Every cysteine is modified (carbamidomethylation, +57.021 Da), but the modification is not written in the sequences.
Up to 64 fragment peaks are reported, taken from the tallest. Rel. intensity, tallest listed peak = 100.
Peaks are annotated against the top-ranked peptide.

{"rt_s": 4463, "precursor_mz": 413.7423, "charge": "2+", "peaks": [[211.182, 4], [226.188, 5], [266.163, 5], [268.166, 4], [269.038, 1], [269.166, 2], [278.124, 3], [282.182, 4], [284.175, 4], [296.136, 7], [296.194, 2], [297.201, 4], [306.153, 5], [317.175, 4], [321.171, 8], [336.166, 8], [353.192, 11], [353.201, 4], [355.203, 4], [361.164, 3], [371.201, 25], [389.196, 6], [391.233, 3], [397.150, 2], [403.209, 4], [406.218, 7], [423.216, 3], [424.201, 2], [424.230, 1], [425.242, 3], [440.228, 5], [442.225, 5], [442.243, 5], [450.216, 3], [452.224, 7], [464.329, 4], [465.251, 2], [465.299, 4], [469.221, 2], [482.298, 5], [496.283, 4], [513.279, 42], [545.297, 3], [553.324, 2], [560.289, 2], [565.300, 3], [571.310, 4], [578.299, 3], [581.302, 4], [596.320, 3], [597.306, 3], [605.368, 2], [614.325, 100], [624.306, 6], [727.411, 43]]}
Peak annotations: 284.175 = y2, 371.201 = y3, 442.243 = y4, 513.279 = y5, 614.325 = y6, 727.411 = y7, 266.163 = y2-H2O, 353.192 = y3-H2O, 424.230 = y4-H2O, 596.320 = y6-H2O, 597.306 = y6-NH3, 355.203 = y7-H2O^2+, 296.194 = b3-H2O, 278.124 = internal ASH-H2O, 296.136 = internal ASH
ID: VLTAASHK - 99%
Modifications: none; Elemental formula: C36H63N11O11; Calculated monoisotopic mass: 825.4709 Da; Cleavages seen: 6 of 7; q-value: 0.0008; From protein: RagB/SusD domain protein (Fjoh_0404, A5FMX2); Taxon: Flavobacterium johnsoniae; Measured neutral mass: 825.470 Da; Order taken from the database: H7-K8

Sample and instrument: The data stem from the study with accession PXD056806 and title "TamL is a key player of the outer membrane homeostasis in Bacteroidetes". The sample was taken from Flavobacterium johnsoniae. Sample details: medium: CYE medium. Cleaved with trypsin. Data acquired on timsTOF Pro.